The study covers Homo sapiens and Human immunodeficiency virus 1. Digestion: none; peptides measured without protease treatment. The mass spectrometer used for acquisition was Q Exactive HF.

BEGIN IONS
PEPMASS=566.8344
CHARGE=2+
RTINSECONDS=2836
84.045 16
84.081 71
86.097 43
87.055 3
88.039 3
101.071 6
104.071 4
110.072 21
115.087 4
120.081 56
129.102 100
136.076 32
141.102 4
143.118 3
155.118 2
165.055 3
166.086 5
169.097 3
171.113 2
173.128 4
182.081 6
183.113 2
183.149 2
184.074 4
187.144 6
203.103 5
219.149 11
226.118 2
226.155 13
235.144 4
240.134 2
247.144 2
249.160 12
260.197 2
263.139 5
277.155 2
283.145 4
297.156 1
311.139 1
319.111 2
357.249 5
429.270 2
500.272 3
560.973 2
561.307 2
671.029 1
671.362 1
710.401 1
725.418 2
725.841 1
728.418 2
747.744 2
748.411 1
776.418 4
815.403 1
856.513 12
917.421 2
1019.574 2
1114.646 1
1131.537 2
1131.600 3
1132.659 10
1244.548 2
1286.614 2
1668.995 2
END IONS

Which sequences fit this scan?
YIKEELPKL (prob. 0.90)

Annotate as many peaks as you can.
84.05: imm(E-H2O), 84.08: imm(K-NH3), 86.10: imm(L/I), 136.08: imm(Y), 249.16: a2, 260.20: y2, 277.16: b2, 357.25: y3, 500.27: internal IKEE, 710.40: y6-H2O, 728.42: y6, 776.42: b6, 856.51: y7, 1132.66: p

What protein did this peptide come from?
Tyrosine-protein phosphatase non-receptor type 13 (PTPN13, Q12923, Homo sapiens), residues 742 to 750.

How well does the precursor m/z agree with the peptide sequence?
The m/z calculates to 566.8343, so the error is +0.3 ppm.